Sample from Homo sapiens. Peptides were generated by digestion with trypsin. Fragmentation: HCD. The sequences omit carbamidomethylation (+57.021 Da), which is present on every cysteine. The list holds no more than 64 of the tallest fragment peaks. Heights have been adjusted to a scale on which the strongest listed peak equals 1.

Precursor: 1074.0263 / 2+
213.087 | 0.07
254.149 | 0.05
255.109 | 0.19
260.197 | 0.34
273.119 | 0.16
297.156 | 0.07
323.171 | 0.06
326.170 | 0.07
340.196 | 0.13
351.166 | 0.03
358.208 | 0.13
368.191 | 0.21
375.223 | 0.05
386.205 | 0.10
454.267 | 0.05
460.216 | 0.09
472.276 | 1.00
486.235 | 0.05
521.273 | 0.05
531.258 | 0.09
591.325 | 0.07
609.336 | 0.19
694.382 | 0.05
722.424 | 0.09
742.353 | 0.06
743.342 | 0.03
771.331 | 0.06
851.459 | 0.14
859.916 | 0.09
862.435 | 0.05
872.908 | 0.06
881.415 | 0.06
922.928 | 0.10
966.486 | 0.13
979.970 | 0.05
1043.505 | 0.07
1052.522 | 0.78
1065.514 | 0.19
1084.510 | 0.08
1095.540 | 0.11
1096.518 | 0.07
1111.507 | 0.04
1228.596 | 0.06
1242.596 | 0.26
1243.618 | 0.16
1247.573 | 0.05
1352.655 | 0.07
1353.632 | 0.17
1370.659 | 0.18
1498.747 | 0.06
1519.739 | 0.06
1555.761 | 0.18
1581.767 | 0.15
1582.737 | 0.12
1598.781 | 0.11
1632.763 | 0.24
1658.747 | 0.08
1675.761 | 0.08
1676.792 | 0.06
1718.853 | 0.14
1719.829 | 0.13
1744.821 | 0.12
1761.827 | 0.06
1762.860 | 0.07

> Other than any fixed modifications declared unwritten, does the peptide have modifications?
Yes. Mods: carbamylation on K8.

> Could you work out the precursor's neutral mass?
By the relation M = (m/z − 1.00728) × 2, M is 2146.038 Da.

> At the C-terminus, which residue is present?
That is lysine (K).

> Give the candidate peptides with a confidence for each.
* GGASIYGK[Carbamyl]QFEDELHPDLK 95%

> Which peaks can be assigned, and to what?
ion	m/z
y_4	472.28
b_10	1052.52
y_2	260.20
y_10	1242.60
b_5-H2O	368.19
precursor-NH3++	1065.51
y_5	609.34
b_4-H2O	255.11
y_11	1370.66
y_11-NH3	1353.63
b_4	273.12
y_13-NH3	1581.77
y_7	851.46
a_5	358.21
y_8	966.49
y_14-NH3	1744.82
y_13	1598.78
y_9	1095.54
b_5	386.21
y_6	722.42
b_6-H2O	531.26
b_15	1675.76
b_15-NH3	1658.75
y_5-H2O	591.33
y_11-H2O	1352.66
internal PD	213.09
internal PDL	326.17
y_14++	881.42
y_14-NH3++	872.91
y_14	1761.83
y_3	375.22
y_4-H2O	454.27

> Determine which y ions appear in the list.
y2, y3, y4, y5, y6, y7, y8, y9, y10, y11, y13 and y14.

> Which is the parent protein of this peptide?
Peptidyl-prolyl cis-trans isomerase-like 1 (PPIL1, Q9Y3C6), residues 73 to 91.

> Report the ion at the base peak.
At m/z 472.276 the ion is y_4, which denotes the last 4 residues (PDLK), charge 1+.